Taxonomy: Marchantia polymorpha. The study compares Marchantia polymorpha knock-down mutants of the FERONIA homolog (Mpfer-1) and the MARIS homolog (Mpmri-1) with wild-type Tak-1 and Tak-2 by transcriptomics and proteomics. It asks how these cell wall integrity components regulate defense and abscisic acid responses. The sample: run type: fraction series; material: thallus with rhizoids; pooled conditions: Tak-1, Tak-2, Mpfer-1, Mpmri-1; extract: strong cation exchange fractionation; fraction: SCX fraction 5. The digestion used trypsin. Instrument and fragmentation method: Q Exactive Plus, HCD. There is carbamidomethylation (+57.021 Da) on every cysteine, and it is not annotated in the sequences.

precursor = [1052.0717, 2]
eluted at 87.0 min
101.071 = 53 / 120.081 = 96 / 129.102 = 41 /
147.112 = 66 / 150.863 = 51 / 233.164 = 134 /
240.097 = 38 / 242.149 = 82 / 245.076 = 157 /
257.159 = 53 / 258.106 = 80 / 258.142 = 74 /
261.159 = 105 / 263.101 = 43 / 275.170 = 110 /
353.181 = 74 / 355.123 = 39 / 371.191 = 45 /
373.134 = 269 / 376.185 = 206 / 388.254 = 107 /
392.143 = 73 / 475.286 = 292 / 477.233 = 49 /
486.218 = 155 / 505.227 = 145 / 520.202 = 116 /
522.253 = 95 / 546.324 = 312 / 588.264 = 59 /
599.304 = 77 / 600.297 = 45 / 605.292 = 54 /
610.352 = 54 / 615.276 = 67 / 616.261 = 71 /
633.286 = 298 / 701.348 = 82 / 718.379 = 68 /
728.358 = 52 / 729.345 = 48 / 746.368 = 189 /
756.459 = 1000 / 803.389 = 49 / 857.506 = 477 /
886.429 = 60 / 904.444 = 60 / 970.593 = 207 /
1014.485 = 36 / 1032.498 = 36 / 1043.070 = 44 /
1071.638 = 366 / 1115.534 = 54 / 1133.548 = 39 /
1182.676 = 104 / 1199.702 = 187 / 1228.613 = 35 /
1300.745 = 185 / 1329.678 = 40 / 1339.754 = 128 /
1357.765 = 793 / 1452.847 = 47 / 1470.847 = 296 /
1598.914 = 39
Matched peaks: 101.07 immonium Q; 120.08 immonium F; 129.10 y1-H2O+; 147.11 y1+; 233.16 a2+; 240.10 int. EQ-H2O; 242.15 int. QL; 245.08 int. DE; 257.16 y2-H2O+; 258.11 int. EQ; 258.14 y2-NH3+; 261.16 b2+; 263.10 int. FD; 275.17 y2+; 353.18 int. EQL-H2O; 355.12 int. DEQ-H2O; 371.19 int. EQL; 373.13 int. DEQ; 376.19 b3+; 388.25 y3+; 392.14 int. FDE; 475.29 y4+; 477.23 a4+; 486.22 int. DEQL; 505.23 b4+; 520.20 int. FDEQ; 546.32 y5+; 605.29 a5+; 610.35 int. PIASLQ; 615.28 b5-H2O+; 616.26 b5-NH3+; 633.29 b5+; 718.38 a6+; 728.36 b6-H2O+; 729.35 b6-NH3+; 746.37 b6+; 756.46 y7+; 803.39 b7+; 857.51 y8+; 886.43 b8-H2O+; 904.44 b8+; 970.59 y9+; 1014.49 b9-H2O+; 1032.50 b9+; 1043.07 prec-H2O++; 1071.64 y10+; 1115.53 b10-H2O+; 1133.55 b10+; 1182.68 y11-NH3+; 1199.70 y11+; 1228.61 b11-H2O+; 1300.75 y12+; 1339.75 y13-H2O+; 1357.77 y13+; 1452.85 y14-H2O+; 1470.85 y14+; 1598.91 y15+
Possible identities:
1) LFDEQLGTQTLTPIASLQK, confident
Mods: none
Formula: C94H155N23O31
Theoretical neutral mass: 2102.1259 Da
Explained intensity: 95%
Cleavages seen: 16 of 18
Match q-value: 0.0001
Source protein: NAD-dependent epimerase/dehydratase domain-containing protein (AXG93_1757s1090, A0A176WNV3)
Protein's organism: Marchantia polymorpha
Observed mass: 2102.129 Da